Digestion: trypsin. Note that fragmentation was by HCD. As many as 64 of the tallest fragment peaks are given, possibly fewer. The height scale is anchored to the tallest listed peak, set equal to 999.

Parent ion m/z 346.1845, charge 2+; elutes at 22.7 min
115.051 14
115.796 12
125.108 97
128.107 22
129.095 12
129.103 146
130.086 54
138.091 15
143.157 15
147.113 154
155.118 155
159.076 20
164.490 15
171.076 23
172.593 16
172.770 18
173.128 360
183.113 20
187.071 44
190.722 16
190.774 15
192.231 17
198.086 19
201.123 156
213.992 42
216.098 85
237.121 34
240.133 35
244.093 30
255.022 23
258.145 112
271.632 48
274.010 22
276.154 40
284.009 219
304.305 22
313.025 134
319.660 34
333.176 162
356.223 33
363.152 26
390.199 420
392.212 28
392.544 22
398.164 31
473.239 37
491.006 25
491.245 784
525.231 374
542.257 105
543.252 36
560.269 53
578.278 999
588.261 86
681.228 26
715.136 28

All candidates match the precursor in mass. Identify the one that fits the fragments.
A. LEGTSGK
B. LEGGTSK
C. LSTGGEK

Select C (LSTGGEK).

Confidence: very strong, 99%
Annotation: 147.113 y1, 276.154 y2, 333.176 y3, 390.199 y4, 491.245 y5, 578.278 y6, 201.123 b2, 129.103 y1-H2O, 130.086 y1-NH3, 258.145 y2-H2O, 473.239 y5-H2O, 237.121 y5-H2O²⁺, 560.269 y6-H2O, 183.113 b2-H2O, 173.128 a2, 115.051 int(GG), 159.076 int(TG), 187.071 int(GE), 198.086 int(TGG-H2O), 216.098 int(TGG), 244.093 int(GGE)